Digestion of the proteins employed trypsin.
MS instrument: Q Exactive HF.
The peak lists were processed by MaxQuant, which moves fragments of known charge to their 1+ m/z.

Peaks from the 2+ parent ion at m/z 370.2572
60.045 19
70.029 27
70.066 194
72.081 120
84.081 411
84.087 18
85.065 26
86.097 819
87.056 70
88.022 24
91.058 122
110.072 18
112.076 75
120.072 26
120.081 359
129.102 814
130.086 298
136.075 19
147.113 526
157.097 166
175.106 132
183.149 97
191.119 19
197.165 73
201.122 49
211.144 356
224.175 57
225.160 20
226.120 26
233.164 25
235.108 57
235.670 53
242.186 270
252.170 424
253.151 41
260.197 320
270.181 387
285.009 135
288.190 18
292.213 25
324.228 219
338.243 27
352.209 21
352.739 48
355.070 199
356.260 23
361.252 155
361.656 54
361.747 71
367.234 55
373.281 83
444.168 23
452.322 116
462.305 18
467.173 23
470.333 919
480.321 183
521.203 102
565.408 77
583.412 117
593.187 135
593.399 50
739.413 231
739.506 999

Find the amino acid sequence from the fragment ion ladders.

The precursor's neutral mass is 738.500 Da, given m/z 370.2572 and charge 2+.

y ions read from the C-terminal end; the starting point is water plus a proton (19.018):
y1 147.113: +128.095 = K
y2 260.197: +113.084 = L/I
y3 373.281: +113.084 = L/I
y4 470.333: +97.052 = P
y5 583.412: +113.079 = L/I
Delta (MH+ - last y): 156.10 = possibly R, or G + V (order not shown)

Reading from the N-terminal end, the b series starts at a proton (1.007):
b? 157.097: +156.090 = possibly R, or G + V (order not shown)
b? 270.181: +113.084 = L/I
b? 367.234: +97.053 = P
b? 480.321: +113.087 = L/I
b? 593.399: +113.078 = L/I
Taking water and the last b ion from MH+ leaves 128.10 = K

What the steps support is [156.090]LPLLK; they leave the rest open. Any L could be I.

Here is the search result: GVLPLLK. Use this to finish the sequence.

- GV: calculated 156.090, observed 156.090
Calculated mass 738.500 Da; observed 738.500 Da.

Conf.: 95%
Ion assignments: 147.113 is y1, 260.197 is y2, 373.281 is y3, 470.333 is y4, 235.670 is y4^2, 583.412 is y5, 292.213 is y5^2, 157.097 is b2, 270.181 is b3, 367.234 is b4, 480.321 is b5, 593.399 is b6, 130.086 is y1-NH3, 452.322 is y4-H2O, 252.170 is b3-H2O, 462.305 is b5-H2O, 129.102 is a2, 242.186 is a3, 565.408 is a6, 361.252 is parent-H2O^2, 361.747 is parent-NH3^2, 739.506 is parent, 183.149 is int(LP-CO), 211.144 is int(LP), 324.228 is int(LPL), 70.066 is immonium P, 72.081 is immonium V, 84.081 is immonium K-NH3, 86.097 is immonium L/I